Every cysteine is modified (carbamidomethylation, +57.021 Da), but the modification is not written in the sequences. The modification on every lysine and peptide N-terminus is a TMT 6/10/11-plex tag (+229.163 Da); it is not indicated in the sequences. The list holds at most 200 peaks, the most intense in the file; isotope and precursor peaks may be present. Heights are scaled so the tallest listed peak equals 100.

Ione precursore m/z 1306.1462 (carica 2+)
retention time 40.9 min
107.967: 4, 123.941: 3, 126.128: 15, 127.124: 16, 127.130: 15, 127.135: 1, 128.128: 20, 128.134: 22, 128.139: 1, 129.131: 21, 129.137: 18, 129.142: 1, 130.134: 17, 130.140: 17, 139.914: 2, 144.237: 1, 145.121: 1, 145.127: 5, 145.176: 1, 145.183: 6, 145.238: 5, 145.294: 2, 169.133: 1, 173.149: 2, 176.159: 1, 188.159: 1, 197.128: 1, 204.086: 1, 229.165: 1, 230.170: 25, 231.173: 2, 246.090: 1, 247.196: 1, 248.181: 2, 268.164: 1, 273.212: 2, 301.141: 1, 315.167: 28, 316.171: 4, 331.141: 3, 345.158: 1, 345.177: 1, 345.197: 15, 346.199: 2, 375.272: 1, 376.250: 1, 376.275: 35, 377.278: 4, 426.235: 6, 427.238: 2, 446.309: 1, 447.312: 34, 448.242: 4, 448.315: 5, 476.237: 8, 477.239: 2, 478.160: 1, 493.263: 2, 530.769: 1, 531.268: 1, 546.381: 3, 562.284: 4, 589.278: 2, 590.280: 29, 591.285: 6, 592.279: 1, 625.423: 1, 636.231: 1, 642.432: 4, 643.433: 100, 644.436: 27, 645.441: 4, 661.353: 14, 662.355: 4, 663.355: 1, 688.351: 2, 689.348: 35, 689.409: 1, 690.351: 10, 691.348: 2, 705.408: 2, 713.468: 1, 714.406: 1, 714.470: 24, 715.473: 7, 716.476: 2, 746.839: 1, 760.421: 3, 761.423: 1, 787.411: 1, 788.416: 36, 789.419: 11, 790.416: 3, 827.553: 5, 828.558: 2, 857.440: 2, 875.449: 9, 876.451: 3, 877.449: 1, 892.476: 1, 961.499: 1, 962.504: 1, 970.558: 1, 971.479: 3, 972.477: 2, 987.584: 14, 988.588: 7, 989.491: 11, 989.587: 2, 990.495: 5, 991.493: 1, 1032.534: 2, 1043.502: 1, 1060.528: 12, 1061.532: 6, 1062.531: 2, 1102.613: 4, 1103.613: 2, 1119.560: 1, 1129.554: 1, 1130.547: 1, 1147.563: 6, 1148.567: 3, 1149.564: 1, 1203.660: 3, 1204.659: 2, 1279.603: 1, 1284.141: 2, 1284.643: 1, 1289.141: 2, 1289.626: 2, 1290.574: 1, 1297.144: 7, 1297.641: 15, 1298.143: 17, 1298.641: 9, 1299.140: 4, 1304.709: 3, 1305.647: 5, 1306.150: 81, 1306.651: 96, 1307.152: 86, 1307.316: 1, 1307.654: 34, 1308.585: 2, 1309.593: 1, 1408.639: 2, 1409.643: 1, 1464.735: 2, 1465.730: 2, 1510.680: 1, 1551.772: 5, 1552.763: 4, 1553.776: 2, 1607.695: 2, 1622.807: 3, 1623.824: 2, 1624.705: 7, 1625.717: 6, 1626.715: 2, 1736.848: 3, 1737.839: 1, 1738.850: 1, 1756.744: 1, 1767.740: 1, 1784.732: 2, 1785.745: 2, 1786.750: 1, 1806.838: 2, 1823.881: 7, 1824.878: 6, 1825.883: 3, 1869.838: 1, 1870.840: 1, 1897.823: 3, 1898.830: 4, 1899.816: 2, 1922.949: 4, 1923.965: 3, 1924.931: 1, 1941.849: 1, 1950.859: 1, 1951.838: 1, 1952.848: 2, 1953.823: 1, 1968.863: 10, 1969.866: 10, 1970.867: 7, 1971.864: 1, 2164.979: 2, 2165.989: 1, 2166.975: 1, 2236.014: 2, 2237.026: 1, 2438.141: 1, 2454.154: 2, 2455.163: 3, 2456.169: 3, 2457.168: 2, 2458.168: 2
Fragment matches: 376.275 -> y1 +K, 447.312 -> y2 +A, 546.381 -> y3 +V, 643.433 -> y4 +P, 714.470 -> y5 +A, 827.553 -> y6 +L, 987.584 -> y7 +C, 1102.613 -> y8 +N[Deamidated], 1203.660 -> y9 +T, 1464.735 -> y11 +CT, 1551.772 -> y12 +S, 1622.807 -> y13 +A, 1736.848 -> y14 +N, 1823.881 -> y15 +S, 1922.949 -> y16 +V, 345.197 -> b1 +D, 476.237 -> b2 +M, 590.280 -> b3 +N, 689.348 -> b4 +V, 788.416 -> b5 +V, 875.449 -> b6 +S, 989.491 -> b7 +N, 1060.528 -> b8 +A, 1147.563 -> b9 +S, 1408.639 -> b11 +CT, 1624.705 -> b13 +TN[Deamidated], 1784.732 -> b14 +C, 1897.823 -> b15 +L, 1968.863 -> b16 +A, 2164.979 -> b18 +PV, 2236.014 -> b19 +A, 625.423 -> y4-18, 970.558 -> y7-17, 1806.838 -> y15-17, 857.440 -> b6-18, 971.479 -> b7-18, 1043.502 -> b8-17, 1129.554 -> b9-18, 1290.574 -> b10-17, 1607.695 -> b13-17, 1950.859 -> b16-18, 1951.838 -> b16-17, 448.242 -> a2, 562.284 -> a3, 661.353 -> a4, 760.421 -> a5, 961.499 -> a7, 1032.534 -> a8, 1119.560 -> a9, 1756.744 -> a14, 1869.838 -> a15, 1297.144 -> precursor-18(2+), 1297.641 -> precursor-17(2+), 1306.150 -> precursor(2+), 169.133 -> int(PV-28), 197.128 -> int(PV), 246.090 -> int(MN), 268.164 -> int(APV), 345.158 -> int(MNV), 478.160 -> int(CTTN[Deamidated]), 230.170 -> whole tag, 126.128 -> tag reporter, 127.124 -> tag reporter, 127.130 -> tag reporter, 127.135 -> tag reporter, 128.128 -> tag reporter, 128.134 -> tag reporter, 128.139 -> tag reporter, 129.131 -> tag reporter, 129.137 -> tag reporter, 129.142 -> tag reporter, 130.134 -> tag reporter, 130.140 -> tag reporter, 231.173 -> whole tag 13C, 346.199 -> b1 13C, 377.278 -> y1 13C, 448.315 -> y2 13C, 477.239 -> b2 13C, 591.285 -> b3 13C, 644.436 -> y4 13C, 645.441 -> y4 13C2, 662.355 -> a4 13C, 663.355 -> a4 13C2, 690.351 -> b4 13C, 691.348 -> b4 13C2, 715.473 -> y5 13C, 716.476 -> y5 13C2, 761.423 -> a5 13C, 789.419 -> b5 13C, 790.416 -> b5 13C2, 828.558 -> y6 13C, 876.451 -> b6 13C, 877.449 -> b6 13C2, 962.504 -> a7 13C, 972.477 -> b7-18 13C, 988.588 -> y7 13C, 989.587 -> y7 13C2, 990.495 -> b7 13C, 991.493 -> b7 13C2, 1061.532 -> b8 13C, 1062.531 -> b8 13C2, 1103.613 -> y8 13C, 1130.547 -> b9-18 13C, 1148.567 -> b9 13C, 1149.564 -> b9 13C2, 1204.659 -> y9 13C, 1298.143 -> precursor-17(2+) 13C, 1298.641 -> precursor-17(2+) 13C2, 1299.140 -> precursor-17(2+) 13C3, 1306.651 -> precursor(2+) 13C, 1307.152 -> precursor(2+) 13C2, 1307.654 -> precursor(2+) 13C3, 1409.643 -> b11 13C, 1465.730 -> y11 13C, 1552.763 -> y12 13C, 1553.776 -> y12 13C2, 1623.824 -> y13 13C, 1625.717 -> b13 13C, 1626.715 -> b13 13C2, 1737.839 -> y14 13C, 1738.850 -> y14 13C2, 1785.745 -> b14 13C, 1786.750 -> b14 13C2, 1824.878 -> y15 13C, 1825.883 -> y15 13C2, 1870.840 -> a15 13C, 1898.830 -> b15 13C, 1923.965 -> y16 13C, 1952.848 -> b16-17 13C, 1969.866 -> b16 13C, 1970.867 -> b16 13C2, 1971.864 -> b16 13C3, 2165.989 -> b18 13C, 2166.975 -> b18 13C2, 2237.026 -> b19 13C
Match: DMNVVSNASCTTN[Deamidated]CLAPVAK, probability 99%
Modified residues: deamidation on N13 | Formula: C102[13C]8H185N27[15N]2O37S3 | Theoretical neutral mass: 2610.2857 Da | Bond coverage: 18 of 19 | Protein: Glyceraldehyde-3-phosphate dehydrogenase (D7RF64) | Location: 140-159 | Measured neutral mass: 2610.278 Da | Residues the ladder does not order: C10-T11

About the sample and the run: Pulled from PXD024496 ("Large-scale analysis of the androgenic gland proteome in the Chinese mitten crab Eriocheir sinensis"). Biological source: Eriocheir sinensis. Recorded for this sample: material: androgenic gland. Digestion was done with trypsin. The peptide ions were fragmented by HCD; the mass spectrometer was Q Exactive HF.